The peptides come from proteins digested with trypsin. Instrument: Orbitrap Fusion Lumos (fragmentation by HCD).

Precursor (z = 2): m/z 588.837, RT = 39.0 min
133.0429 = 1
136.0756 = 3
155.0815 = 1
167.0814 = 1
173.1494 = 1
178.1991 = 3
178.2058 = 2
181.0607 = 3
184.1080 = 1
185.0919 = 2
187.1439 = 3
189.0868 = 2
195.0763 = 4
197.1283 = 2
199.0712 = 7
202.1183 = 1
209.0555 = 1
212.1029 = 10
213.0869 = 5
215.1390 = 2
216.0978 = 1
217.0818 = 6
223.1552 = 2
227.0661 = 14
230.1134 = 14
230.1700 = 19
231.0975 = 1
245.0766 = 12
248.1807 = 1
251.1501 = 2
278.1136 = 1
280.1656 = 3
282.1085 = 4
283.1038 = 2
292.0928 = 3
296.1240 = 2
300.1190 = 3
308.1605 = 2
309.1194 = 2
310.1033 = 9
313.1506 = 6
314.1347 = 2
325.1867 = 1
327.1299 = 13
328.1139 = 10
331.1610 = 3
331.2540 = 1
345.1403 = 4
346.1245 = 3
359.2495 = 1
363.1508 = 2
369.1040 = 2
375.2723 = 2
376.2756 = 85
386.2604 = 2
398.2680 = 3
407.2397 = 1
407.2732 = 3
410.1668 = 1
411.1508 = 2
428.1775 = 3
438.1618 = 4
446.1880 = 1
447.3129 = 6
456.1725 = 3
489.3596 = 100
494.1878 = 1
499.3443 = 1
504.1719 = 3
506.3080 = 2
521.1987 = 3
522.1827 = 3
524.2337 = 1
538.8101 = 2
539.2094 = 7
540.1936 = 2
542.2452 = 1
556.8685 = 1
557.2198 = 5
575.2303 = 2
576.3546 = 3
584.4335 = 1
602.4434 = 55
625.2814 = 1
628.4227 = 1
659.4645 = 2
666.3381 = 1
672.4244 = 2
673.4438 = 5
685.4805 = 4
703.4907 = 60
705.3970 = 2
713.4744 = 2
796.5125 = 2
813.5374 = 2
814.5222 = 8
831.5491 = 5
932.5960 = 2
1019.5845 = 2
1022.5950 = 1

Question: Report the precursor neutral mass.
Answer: The value is 1175.659 Da, the product of (m/z − 1.00728) and 2.

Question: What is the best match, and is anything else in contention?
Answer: EDTQTLLK(tmt) 99%

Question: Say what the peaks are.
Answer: 187.1439 = TL-CO internal, 197.1283 = TL-H2O internal, 202.1183 = TQ-CO internal, 212.1029 = TQ-H2O internal, 215.1390 = TL internal, 217.0818 = a2, 227.0661 = b2-H2O, 230.1134 = TQ internal, 230.1700 = intact tag, 245.0766 = b2, 313.1506 = TQT-H2O internal, 327.1299 = DTQ-H2O internal, 328.1139 = b3-H2O, 331.1610 = TQT internal, 345.1403 = DTQ internal, 346.1245 = b3, 359.2495 = y1-NH3, 376.2756 = y1, 407.2732 = y5-H2O++, 446.1880 = DTQT internal, 456.1725 = b4-H2O, 489.3596 = y2, 557.2198 = b5-H2O, 575.2303 = b5, 584.4335 = y3-H2O, 602.4434 = y3, 685.4805 = y4-H2O, 703.4907 = y4, 813.5374 = y5-H2O, 814.5222 = y5-NH3, 831.5491 = y5, 932.5960 = y6